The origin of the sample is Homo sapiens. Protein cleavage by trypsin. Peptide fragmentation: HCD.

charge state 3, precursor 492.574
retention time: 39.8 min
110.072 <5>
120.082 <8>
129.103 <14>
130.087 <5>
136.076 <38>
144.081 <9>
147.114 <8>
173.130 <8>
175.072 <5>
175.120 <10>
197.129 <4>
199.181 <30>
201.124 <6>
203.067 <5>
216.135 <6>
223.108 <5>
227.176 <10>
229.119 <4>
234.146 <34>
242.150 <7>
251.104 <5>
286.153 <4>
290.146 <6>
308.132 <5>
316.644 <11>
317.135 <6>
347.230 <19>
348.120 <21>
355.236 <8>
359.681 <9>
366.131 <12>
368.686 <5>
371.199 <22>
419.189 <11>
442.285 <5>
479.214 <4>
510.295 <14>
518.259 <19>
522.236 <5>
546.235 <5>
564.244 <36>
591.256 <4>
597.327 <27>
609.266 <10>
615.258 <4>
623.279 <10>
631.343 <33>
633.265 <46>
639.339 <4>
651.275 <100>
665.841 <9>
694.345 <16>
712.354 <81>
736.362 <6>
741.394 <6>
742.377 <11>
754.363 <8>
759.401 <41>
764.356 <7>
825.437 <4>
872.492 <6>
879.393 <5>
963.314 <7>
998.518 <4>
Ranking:
- [+42.0106]-SRYDSIDSYLSK (confidence 0.99)
Elemental formula: C64H98N16O24
Calculated mass: 1474.6940 Da
Share of listed intensity explained: 64%
Cleavages seen: 9 of 11
Measured neutral mass: 1474.700 Da
Order not shown by the fragments: S1-R2, Y3-D4
Marked peaks:
651.275 b_5
712.354 y_6
633.265 b_5-H2O
136.076 Imm-Y
564.244 b_4
234.146 y_2
597.327 y_5
348.120 int. YDS-H2O
347.230 y_3
694.345 y_6-H2O
510.295 y_4
129.103 y_1-H2O
366.131 int. YDS
623.279 a_5
147.114 y_1
173.130 int. SI-CO
764.356 b_6
201.124 int. SI
317.135 b_5-H2O²⁺
216.135 y_2-H2O
736.362 a_6
251.104 int. SY
879.393 b_7
522.236 int. RYDS
130.087 y_1-NH3
203.067 int. DS
223.108 int. SY-CO
175.072 int. DS-CO
546.235 b_4-H2O
286.153 b_2
479.214 int. YDSI
825.437 y_7
229.119 int. ID